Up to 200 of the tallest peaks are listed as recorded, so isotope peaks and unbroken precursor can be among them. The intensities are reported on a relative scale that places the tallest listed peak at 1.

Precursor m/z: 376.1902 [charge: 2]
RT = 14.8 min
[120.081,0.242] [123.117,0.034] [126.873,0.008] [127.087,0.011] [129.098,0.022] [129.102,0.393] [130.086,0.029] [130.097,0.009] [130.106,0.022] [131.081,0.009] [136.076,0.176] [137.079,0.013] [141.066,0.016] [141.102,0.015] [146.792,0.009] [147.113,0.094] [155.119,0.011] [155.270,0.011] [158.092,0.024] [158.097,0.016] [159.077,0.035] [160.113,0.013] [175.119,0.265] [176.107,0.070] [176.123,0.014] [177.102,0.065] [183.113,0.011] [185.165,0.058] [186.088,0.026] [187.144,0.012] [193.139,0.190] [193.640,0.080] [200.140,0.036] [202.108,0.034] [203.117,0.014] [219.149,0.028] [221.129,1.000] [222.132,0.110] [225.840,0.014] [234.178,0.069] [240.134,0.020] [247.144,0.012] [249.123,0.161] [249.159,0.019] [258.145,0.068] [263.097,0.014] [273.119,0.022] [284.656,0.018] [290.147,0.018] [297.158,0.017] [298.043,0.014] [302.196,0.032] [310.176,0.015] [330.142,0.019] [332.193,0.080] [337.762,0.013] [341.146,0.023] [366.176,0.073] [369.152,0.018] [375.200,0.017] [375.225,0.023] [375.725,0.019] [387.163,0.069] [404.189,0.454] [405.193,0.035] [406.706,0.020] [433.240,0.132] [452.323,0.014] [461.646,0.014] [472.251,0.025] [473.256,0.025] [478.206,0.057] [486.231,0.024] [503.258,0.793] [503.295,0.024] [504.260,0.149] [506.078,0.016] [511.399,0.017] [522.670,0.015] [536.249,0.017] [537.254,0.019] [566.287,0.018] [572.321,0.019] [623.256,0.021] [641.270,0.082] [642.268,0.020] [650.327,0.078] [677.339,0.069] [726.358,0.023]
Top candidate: TFVGGDR, probability 99%
PTMs: none | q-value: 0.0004 | Measured neutral mass: 750.366 Da
Peak identities: 175.12 [y1 +R] | 290.15 [y2 +D] | 404.19 [y4 +GG] | 503.26 [y5 +V] | 650.33 [y6 +F] | 249.12 [b2 +TF] | 158.09 [y1-NH3] | 273.12 [y2-NH3] | 330.14 [y3-NH3] | 387.16 [y4-NH3] | 486.23 [y5-NH3] | 221.13 [a2] | 219.15 [internal FV-CO] | 247.14 [internal FV] | 120.08 [imm(F)] | 176.12 [y1 isotope] | 222.13 [a2 isotope] | 405.19 [y4 isotope] | 504.26 [y5 isotope]

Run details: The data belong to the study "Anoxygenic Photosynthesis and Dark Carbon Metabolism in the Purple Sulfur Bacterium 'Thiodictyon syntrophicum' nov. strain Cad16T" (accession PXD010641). The sample derives from Candidatus Thiodictyon syntrophicum str. Cad16. The proteins underwent trypsin digestion. Instrument: Q Exactive; fragmentation: HCD.